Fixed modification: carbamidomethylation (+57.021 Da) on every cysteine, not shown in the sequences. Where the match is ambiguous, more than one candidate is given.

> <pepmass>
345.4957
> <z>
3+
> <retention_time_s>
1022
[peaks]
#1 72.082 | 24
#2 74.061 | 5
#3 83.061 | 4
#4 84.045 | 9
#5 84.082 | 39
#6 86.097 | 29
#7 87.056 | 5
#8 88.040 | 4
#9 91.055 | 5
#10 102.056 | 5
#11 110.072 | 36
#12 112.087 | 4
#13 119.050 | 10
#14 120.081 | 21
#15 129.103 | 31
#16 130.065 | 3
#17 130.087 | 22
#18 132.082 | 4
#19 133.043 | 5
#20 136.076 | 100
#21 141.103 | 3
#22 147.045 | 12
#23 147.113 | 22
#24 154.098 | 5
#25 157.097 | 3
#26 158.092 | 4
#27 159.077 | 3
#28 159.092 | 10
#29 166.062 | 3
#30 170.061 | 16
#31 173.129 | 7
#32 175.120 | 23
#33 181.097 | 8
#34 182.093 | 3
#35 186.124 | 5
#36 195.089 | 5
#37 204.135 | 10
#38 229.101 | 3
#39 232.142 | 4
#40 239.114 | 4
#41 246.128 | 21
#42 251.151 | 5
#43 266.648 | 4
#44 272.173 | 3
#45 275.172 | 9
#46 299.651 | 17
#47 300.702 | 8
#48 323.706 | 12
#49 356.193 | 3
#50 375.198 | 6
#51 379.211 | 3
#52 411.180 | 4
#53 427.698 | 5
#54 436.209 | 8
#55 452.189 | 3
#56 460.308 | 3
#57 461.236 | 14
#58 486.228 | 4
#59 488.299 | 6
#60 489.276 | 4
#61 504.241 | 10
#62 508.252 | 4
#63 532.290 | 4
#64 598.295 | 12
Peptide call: YCLHGEAGK
Posterior probability: 99%
Formula: C44H67N13O14S
Calculated monoisotopic mass: 1033.4651 Da
Precursor error: +0.1 ppm
Cleavages seen: 7 of 8
Taxon: Homo sapiens
Measured neutral mass: 1033.465 Da
Stretches of unproven order: G5-E6
Explained peaks: 136.076: imm. Y, 84.082: imm. K-NH3, 110.072: imm. H, 129.103: y_1-H2O, 86.097: imm. L/I, 147.113: y_1, 130.087: y_1-NH3, 299.651: y_6++, 461.236: y_5, 598.295: y_6, 204.135: y_2, 84.045: imm. E-H2O, 275.172: y_3, 436.209: y_8++, 102.056: imm. E, 195.089: int(HG), 74.061: y_1++, 133.043: imm. C(cam), 427.698: y_8-NH3++, 186.124: y_2-H2O, 251.151: int(LH), 411.180: int(CLH), 356.193: y_7++

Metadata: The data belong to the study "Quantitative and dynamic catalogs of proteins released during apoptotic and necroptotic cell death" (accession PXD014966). Organism of origin: Homo sapiens. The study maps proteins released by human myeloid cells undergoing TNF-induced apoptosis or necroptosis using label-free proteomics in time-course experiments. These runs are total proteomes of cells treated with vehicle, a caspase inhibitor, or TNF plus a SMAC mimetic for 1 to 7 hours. Sample details: time: 7 h; method: label-free. Digestion: trypsin. The method of fragmentation was HCD.